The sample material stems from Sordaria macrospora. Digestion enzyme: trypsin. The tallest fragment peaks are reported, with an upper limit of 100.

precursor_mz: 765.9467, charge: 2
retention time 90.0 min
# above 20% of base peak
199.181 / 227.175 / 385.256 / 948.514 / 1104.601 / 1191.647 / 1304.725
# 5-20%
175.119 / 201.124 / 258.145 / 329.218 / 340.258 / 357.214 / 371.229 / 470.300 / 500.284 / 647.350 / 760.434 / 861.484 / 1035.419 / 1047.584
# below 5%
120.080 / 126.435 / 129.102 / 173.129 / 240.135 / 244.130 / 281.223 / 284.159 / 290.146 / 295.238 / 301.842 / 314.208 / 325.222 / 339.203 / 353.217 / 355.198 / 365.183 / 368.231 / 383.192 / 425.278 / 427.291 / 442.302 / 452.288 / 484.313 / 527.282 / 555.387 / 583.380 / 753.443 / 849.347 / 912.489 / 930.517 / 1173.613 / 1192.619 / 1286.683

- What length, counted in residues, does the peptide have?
  14 residues long.

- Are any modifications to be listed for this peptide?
  No modification to report.

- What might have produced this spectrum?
  LLISGVSTLFDPIR
Posterior probability: 0.99

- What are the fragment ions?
  120.080 → Imm-F
173.129 → internal-IS-28
175.119 → y1
199.181 → a2
201.124 → internal-IS
227.175 → b2
240.135 → internal-ISG-18
244.130 → internal-SGV
258.145 → internal-ISG
314.208 → internal-LIS
340.258 → b3
357.214 → internal-ISGV
368.231 → y3-17
371.229 → internal-LISG
385.256 → y3
427.291 → b4
484.313 → b5
500.284 → y4
555.387 → a6
583.380 → b6
647.350 → y5
753.443 → b8-18
760.434 → y6
861.484 → y7
948.514 → y8
1047.584 → y9
1104.601 → y10
1191.647 → y11
1304.725 → y12

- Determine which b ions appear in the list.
  b2, b3, b4, b5 and b6.

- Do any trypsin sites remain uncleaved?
  No missed sites.